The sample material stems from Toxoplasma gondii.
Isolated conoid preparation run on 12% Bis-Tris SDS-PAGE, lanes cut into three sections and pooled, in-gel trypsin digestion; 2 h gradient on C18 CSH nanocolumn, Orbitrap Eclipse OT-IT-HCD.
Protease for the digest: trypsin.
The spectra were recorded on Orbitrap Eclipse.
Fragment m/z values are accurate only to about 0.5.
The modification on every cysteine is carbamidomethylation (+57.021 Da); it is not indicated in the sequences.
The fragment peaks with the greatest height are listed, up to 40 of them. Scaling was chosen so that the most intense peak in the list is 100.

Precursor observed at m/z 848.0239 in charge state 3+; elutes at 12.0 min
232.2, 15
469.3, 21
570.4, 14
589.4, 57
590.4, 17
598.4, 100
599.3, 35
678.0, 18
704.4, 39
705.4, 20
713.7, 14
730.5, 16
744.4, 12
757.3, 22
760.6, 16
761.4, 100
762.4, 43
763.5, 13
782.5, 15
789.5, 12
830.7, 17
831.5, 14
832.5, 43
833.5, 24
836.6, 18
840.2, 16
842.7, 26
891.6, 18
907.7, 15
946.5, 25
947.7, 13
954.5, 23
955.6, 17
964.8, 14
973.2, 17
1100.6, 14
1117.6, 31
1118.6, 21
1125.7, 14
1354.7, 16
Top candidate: RSPQEPSGDGGGNDAGNNAGN[+0.9840]GGNEGR (90%); or RSPQEPSGDGGGNDAGNNAGNGGN[+0.9840]EGR (5%)
Modified residues: deamidation on N21
Formula: C95H148N38O45
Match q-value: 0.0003
Observed mass: 2541.050 Da
Stretches of unproven order: R1-Q4, P6-S7, G8-D9, N13-D14, G16-N17, G22-E25, G26-R27
Matched peaks for the leading candidate:
232.2, 15 "y2+"
469.3, 21 "b4+"
570.4, 14 "a5+"
589.4, 57 "y6+"
590.4, 17 "y6+ 13C"
598.4, 100 "b5+"
599.3, 35 "b5+ 13C"
678.0, 18 "b14++"
704.4, 39 "y7+"
705.4, 20 "y7+ 13C"
713.7, 14 "b15++"
730.5, 16 "n/a"
744.4, 12 "y8-NH3+"
757.3, 22 "n/a"
760.6, 16 "n/a"
761.4, 100 "y8+"
762.4, 43 "y8+ 13C"
763.5, 13 "n/a"
782.5, 15 "b7+"
789.5, 12 "n/a"
830.7, 17 "n/a"
831.5, 14 "n/a"
832.5, 43 "y9+"
833.5, 24 "y9+ 13C"
836.6, 18 "n/a"
840.2, 16 "n/a"
842.7, 26 "n/a"
891.6, 18 "b19++"
907.7, 15 "n/a"
946.5, 25 "y10+"
947.7, 13 "y10+ 13C"
954.5, 23 "b9+"
955.6, 17 "b9+ 13C"
964.8, 14 "n/a"
973.2, 17 "y22++"
1100.6, 14 "y12-NH3+"
1117.6, 31 "y12+"
1118.6, 21 "y12+ 13C"
1125.7, 14 "b12+"
1354.7, 16 "b14+"